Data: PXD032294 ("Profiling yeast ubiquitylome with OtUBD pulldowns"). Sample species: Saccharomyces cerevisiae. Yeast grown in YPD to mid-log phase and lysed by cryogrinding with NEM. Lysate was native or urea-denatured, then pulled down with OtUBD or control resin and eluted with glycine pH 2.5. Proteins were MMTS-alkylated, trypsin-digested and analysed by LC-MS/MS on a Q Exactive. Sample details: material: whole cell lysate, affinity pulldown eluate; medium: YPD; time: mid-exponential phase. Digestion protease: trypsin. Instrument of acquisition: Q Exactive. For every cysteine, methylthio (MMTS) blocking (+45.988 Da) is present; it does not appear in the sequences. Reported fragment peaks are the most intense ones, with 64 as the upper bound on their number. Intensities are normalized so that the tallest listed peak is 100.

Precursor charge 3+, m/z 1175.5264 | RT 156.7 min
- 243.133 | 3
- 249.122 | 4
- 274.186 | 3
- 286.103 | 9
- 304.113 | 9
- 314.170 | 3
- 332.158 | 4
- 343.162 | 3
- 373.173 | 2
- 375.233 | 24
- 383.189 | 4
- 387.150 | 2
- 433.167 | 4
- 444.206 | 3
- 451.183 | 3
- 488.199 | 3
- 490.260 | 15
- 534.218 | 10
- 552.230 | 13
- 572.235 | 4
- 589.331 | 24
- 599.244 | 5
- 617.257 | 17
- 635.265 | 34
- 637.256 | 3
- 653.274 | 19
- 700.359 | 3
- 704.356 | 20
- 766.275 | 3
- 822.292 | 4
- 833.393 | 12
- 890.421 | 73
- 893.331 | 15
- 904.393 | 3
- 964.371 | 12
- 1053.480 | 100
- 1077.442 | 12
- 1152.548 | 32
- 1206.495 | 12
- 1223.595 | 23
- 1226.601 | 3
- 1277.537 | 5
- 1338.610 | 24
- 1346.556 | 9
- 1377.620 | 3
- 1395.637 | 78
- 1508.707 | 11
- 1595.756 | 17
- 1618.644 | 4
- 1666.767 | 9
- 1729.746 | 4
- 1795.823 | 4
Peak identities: 274.19 = y2 +VR; 375.23 = y3 +T; 490.26 = y4 +D; 589.33 = y5 +V; 704.36 = y6 +D; 833.39 = y7 +E; 890.42 = y8 +G; 1053.48 = y9 +Y; 1152.55 = y10 +V; 1223.60 = y11 +A; 1338.61 = y12 +D; 1395.64 = y13 +G; 1508.71 = y14 +I; 1595.76 = y15 +S; 1666.77 = y16 +A; 1795.82 = y17 +E; 304.11 = b3 +SDT; 451.18 = b4 +F; 552.23 = b5 +T; 653.27 = b6 +T; 1729.75 = b16; 1377.62 = y13-H2O; 286.10 = b3-H2O; 433.17 = b4-H2O; 534.22 = b5-H2O; 635.27 = b6-H2O; 904.39 = b9-H2O; 243.13 = int. LE; 249.12 = int. TF; 314.17 = int. ALE; 343.16 = int. GDAV; 373.17 = int. SIGD
Peptide: SDTFTTPTAEM(ox)M(ox)EAALEASIGDAVYGEDVDTVR (prob. 0.99)
Modified residues: oxidation on M11 and oxidation on M12
Formula: C147H230N36O60S2
Theoretical neutral mass: 3523.5494 Da
Mass error: +2.2 ppm
Bonds covered: 20 of 32
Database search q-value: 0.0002
From protein: Low specificity L-threonine aldolase (GLY1, P37303)
Protein positions: 19-51
Organism: Saccharomyces cerevisiae
Precursor neutral mass: 3523.557 Da
Order not shown by the fragments: S1-T3, P7-L16, V32-R33